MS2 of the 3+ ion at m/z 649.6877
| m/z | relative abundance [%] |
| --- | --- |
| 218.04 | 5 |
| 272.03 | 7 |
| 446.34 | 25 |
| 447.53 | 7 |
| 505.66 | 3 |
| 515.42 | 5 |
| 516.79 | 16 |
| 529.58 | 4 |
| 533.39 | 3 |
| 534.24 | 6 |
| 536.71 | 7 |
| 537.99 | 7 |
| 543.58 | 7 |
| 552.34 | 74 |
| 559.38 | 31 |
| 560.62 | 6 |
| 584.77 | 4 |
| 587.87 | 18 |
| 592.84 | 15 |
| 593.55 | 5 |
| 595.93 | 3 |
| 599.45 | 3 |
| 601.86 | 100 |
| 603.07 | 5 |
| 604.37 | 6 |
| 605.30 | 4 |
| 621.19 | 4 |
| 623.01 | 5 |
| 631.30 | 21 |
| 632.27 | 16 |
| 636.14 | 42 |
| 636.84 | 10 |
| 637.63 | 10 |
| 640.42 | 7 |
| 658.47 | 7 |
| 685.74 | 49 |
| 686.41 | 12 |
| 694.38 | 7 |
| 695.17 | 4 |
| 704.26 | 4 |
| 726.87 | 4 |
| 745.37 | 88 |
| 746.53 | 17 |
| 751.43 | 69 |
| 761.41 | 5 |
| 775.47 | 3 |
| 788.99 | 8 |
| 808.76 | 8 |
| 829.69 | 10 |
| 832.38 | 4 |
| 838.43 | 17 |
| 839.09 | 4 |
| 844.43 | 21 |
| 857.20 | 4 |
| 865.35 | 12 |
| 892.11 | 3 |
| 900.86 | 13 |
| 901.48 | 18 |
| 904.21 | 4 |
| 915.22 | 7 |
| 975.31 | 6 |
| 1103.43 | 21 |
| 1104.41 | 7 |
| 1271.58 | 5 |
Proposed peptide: DGVVKEFEQAVSVLDIAK
Reliability: near certain, 99%
Modified residues: none
Formula: C87H143N21O29
Matched intensity: 72%
Cleavages seen: 12 of 17
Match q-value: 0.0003
Taxon: Anaerotignum neopropionicum
Precursor neutral mass: 1946.041 Da
Residues the ladder does not order: D1-V3, K5-F7, E8-Q9
Assigned peaks: y(2) +AK = 218.04, y(4) +DI = 446.34, y(5) +L = 559.38, y(6) +V = 658.47, y(7) +S = 745.37, y(8) +V = 844.43, y(14)(2+) = 788.99, y(15)(2+) +V = 838.43, b(3) +DGV = 272.03, b(7) = 775.47, b(9)(2+) +EQ = 516.79, b(10) +A = 1103.43, b(10)(2+) = 552.34, b(11)(2+) +V = 601.86, b(14)(2+) +SVL = 751.43, b(15)(2+) +D = 808.76, b(16)(2+) +I = 865.35, b(17)(2+) +A = 900.86, y(6)-H2O = 640.42, b(11)-H2O(2+) = 592.84, b(12)-H2O = 1271.58, b(12)-H2O(2+) = 636.14, b(13)-H2O(2+) = 685.74, y(4) M+1 = 447.53, y(7) M+1 = 746.53, b(10) M+1 = 1104.41

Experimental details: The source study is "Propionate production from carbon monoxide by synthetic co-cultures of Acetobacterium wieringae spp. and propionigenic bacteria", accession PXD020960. Organisms in this study: Acetobacterium wieringae and Anaerotignum neopropionicum DSM 3847. Cell pellets lysed in SDS buffer with sonication; 60 µg protein run shortly on SDS-PAGE, lane cut into four slices, reduced, alkylated, in-gel trypsin digested, C18 cleanup; nanoLC C18 reversed phase, LTQ-Orbitrap XL positive mode, data-dependent CID MS/MS, label-free quantitation. Recorded for this sample: strain: Acetobacterium wieringae strain JM + Anaerotignum neopropionicum DSM 3847; material: cell pellet; treatment: carbon monoxide with 20 mM acetate; medium: basal medium with 1 mM formate, 0.1 g/L yeast extract, 20 mM acetate, CO/N2/CO2 (50:30:20) headspace; time: day 4; extract: SDS lysate, in-gel trypsin digest; fraction: gel slice 1. Digested with trypsin. The technique used to fragment the peptides was CID. Fragment m/z values are accurate only to about 0.5.